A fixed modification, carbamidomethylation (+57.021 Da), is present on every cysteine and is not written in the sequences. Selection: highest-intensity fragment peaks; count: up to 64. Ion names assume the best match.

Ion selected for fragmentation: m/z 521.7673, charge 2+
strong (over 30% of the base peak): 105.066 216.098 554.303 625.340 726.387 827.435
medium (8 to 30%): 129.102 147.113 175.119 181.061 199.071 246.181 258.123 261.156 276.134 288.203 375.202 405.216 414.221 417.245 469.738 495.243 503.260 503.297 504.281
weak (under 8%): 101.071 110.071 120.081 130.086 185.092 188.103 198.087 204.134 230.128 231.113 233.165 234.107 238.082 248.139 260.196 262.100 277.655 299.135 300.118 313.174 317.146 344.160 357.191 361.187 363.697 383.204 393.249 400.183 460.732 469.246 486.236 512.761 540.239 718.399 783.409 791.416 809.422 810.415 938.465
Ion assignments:
| m/z | ion |
|---|---|
| 175.119 | y1 +R |
| 288.203 | y2 +L |
| 417.245 | y3 +E |
| 554.303 | y4 +H |
| 277.655 | y4^2+ |
| 625.340 | y5 +A |
| 313.174 | y5^2+ |
| 726.387 | y6 +T |
| 363.697 | y6^2+ |
| 827.435 | y7 +T |
| 414.221 | y7^2+ |
| 216.098 | b2 +SQ |
| 317.146 | b3 +T |
| 809.422 | y7-H2O |
| 810.415 | y7-NH3 |
| 405.216 | y7-H2O^2+ |
| 938.465 | y8-NH3 |
| 469.246 | y8-H2O^2+ |
| 469.738 | y8-NH3^2+ |
| 198.087 | b2-H2O |
| 199.071 | b2-NH3 |
| 299.135 | b3-H2O |
| 300.118 | b3-NH3 |
| 400.183 | b4-H2O |
| 188.103 | a2 |
| 512.761 | p-H2O^2+ |
| 101.071 | immonium Q |
| 110.071 | immonium H |
Best hit: SQTTAHELR
Estimated confidence: 99%
Runners-up: none in contention
Molecular formula: C42H71N15O16
Monoisotopic mass: 1041.5203 Da
Intensity explained: 59%
Bonds covered: 7 of 8
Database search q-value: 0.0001
From protein: Phospholipase D1 (PLD1, Q13393)
Organism: Homo sapiens

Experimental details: The sample material stems from Homo sapiens. Sample conditions: material: right atrium biopsy; clinical group: mitral valve regurgitation; fraction: 8. Digest: trypsin. MS instrument: Q Exactive | fragmentation: HCD.